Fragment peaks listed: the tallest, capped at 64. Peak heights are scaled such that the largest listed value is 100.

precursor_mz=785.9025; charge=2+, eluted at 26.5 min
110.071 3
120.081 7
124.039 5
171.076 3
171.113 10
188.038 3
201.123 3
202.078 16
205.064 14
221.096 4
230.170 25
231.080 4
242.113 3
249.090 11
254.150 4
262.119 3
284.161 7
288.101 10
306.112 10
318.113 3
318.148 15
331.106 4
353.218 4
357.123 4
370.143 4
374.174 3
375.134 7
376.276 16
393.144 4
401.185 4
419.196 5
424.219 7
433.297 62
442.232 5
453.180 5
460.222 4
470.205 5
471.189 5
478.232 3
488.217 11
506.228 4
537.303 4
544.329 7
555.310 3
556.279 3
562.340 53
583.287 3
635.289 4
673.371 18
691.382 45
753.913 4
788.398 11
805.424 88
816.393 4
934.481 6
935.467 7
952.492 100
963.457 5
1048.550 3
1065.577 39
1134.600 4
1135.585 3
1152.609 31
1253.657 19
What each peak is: 952.49 -> y6+, 805.42 -> y5+, 433.30 -> y2+, 562.34 -> y3+, 691.38 -> y4+, 1065.58 -> y7+, 1152.61 -> y8+, 230.17 -> cleaved tag, 1253.66 -> y9+, 673.37 -> y4-H2O+, 376.28 -> y1+, 318.15 -> b3+, 205.06 -> int GM[+15.9949], 488.22 -> b5-H2O+, 788.40 -> y5-NH3+, 249.09 -> int M[+15.9949]T, 306.11 -> int GM[+15.9949]T, 288.10 -> int GM[+15.9949]T-H2O, 171.11 -> b2+, 935.47 -> y6-NH3+, 120.08 -> immonium F, 544.33 -> y3-H2O+, 934.48 -> y6-H2O+, 442.23 -> b5-CH4SO+, 419.20 -> b4+, 506.23 -> b5+, 231.08 -> int M[+15.9949]T-H2O, 254.15 -> b3-CH4SO+, 401.19 -> b4-H2O+, 221.10 -> int M[+15.9949]T-CO, 1134.60 -> y8-H2O+, 393.14 -> int GM[+15.9949]TS, 1135.59 -> y8-NH3+, 555.31 -> b6-CH4SO+, 262.12 -> int FN, 201.12 -> int SL, 478.23 -> a5+, 1048.55 -> y7-NH3+
Match: IGM[+15.9949]TSLFNEEGK[+229.1629] (0.99)
Calculated mass: 1569.7911 Da | Explained intensity: 84% | Cleavages seen: 10 of 11 | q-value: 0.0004 | Source protein: Large ribosomal subunit protein uL3 (rplC, A0A1Z3W7B3) | Protein positions: 9-20 | Residues whose order the peaks leave open: I1-G2

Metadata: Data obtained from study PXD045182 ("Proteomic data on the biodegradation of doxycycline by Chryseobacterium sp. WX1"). The sample analysed here came from Chryseobacterium sp. P567. The sample: strain: WX1; material: cells; time: 24 h; medium: doxycycline degradation medium. The digesting enzyme was trypsin. The spectra come from Orbitrap Exploris 480, and fragmentation was by HCD.